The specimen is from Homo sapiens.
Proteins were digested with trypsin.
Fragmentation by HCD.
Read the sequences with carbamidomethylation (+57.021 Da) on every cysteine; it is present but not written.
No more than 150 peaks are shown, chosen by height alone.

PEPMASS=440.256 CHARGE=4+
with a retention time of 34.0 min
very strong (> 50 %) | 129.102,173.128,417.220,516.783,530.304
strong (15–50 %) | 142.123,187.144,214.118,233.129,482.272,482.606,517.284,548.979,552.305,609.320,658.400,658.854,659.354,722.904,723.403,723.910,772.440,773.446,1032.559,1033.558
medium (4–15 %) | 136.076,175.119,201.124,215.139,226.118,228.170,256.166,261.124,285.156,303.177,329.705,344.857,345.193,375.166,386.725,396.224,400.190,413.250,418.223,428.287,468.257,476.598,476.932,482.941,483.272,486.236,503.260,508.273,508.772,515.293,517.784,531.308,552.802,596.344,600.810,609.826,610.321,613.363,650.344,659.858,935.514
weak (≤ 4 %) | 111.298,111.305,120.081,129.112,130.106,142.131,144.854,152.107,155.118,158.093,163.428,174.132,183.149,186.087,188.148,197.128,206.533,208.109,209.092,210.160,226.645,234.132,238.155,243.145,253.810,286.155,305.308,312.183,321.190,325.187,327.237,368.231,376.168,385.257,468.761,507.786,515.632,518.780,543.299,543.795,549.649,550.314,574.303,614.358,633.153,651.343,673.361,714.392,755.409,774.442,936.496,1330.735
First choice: ITVKVNAPYNKINQR
Confidence: very strong, 99%
Elemental formula: C78H132N24O22
Theoretical neutral mass: 1756.9948 Da
Bond coverage: 14 of 14
Source protein: Programmed cell death 1 ligand 1 (CD274, Q9NZQ7)
Position in protein: 126-140
Organism: Homo sapiens
Observed mass: 1756.995 Da
Peak annotations: 136.076 -> imm(Y), 158.093 -> y1-NH3+, 173.128 -> int(TV-CO), 174.132 -> int(TV-CO) iso1, 175.119 -> y1+, 186.087 -> int(NA), 187.144 -> a2+, 188.148 -> a2+ iso1, 197.128 -> b2-H2O+, 201.124 -> int(TV), 214.118 -> int(VN), 215.139 -> b2+, 228.170 -> int(VK), 233.129 -> int(PY-CO), 234.132 -> int(PY-CO) iso1, 243.145 -> int(NK), 261.124 -> int(PY), 285.156 -> int(VNA), 303.177 -> y2+, 321.190 -> y5-NH3++, 327.237 -> int(VKV), 329.705 -> y5++, 344.857 -> y8+++, 345.193 -> y8+++ iso1, 375.166 -> int(PYN), 376.168 -> int(PYN) iso1, 386.725 -> y6++, 400.190 -> y3-NH3+, 413.250 -> int(KVNA), 417.220 -> y3+, 418.223 -> y3+ iso1, 428.287 -> int(TVKV), 468.257 -> y7++, 468.761 -> y7++ iso1, 482.272 -> y12+++, 482.606 -> y12+++ iso1, 482.941 -> y12+++ iso2, 483.272 -> y12+++ iso3, 503.260 -> int(PYNK), 508.273 -> y8-NH3++, 515.293 -> y13+++, 515.632 -> y13+++ iso1, 516.783 -> y8++, 517.284 -> y8++ iso1, 517.784 -> y8++ iso2, 530.304 -> y4+, 531.308 -> y4+ iso1, 548.979 -> y14+++, 552.305 -> y9++, 552.802 -> y9++ iso1, 600.810 -> y10-NH3++, 609.320 -> y10++, 609.826 -> y10++ iso1, 650.344 -> y11-NH3++, 658.400 -> y5+, 658.854 -> y11++, 659.354 -> y11++ iso1, 659.858 -> y11++ iso2, 714.392 -> y12-NH3++, 722.904 -> y12++, 723.403 -> y12++ iso1, 723.910 -> y12++ iso2, 755.409 -> y6-NH3+, 772.440 -> y6+, 773.446 -> y6+ iso1, 935.514 -> y7+, 1032.559 -> y8+, 1033.558 -> y8+ iso1